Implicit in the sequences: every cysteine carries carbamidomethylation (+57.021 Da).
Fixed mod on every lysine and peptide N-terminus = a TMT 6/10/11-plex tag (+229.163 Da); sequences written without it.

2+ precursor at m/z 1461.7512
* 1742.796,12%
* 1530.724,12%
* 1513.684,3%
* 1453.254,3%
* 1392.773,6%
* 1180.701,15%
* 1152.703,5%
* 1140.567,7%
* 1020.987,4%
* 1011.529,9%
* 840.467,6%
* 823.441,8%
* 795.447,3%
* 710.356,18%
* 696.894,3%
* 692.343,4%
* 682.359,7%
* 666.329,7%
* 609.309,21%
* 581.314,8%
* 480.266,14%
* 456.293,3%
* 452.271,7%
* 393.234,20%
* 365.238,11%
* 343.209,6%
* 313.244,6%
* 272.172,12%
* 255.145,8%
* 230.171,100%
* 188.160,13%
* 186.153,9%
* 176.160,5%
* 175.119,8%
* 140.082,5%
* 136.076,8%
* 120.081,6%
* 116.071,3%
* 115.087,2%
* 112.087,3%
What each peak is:
m/z 175.119: y1
m/z 272.172: y2
m/z 343.209: y3
m/z 456.293: y4
m/z 1011.529: y9
m/z 1140.567: y10
m/z 1530.724: y13
m/z 1742.796: y15
m/z 393.234: b1
m/z 480.266: b2
m/z 609.309: b3
m/z 710.356: b4
m/z 823.441: b5
m/z 1180.701: b6
m/z 1392.773: b8
m/z 255.145: y2-NH3
m/z 692.343: b4-H2O
m/z 365.238: a1
m/z 452.271: a2
m/z 581.314: a3
m/z 682.359: a4
m/z 795.447: a5
m/z 1152.703: a6
m/z 112.087: imm. R-NH3
m/z 120.081: imm. F
m/z 136.076: imm. Y
m/z 230.171: tag ion
Assignment: YSETLKPDNFEESGYTFIAPR
Estimated confidence: 0.99
PTMs: only the fixed ones
Neutral mass: 2921.488 Da
Order not shown by the fragments: P7-D8, N9-E11, S13-F17

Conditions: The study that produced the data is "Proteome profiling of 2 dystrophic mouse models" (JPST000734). The sample originates from Mus musculus. Recorded for this sample: strain: C57BL/6 background; material: tibialis anterior muscle; health: mixed: healthy and Duchenne muscular dystrophy models; time: 16 weeks of age; multiplexed genotypes: wild type, mdx, mdx52 (3 mice each); fraction: IEF fraction 44. For digestion, trypsin was used. Acquisition: HCD on Q Exactive.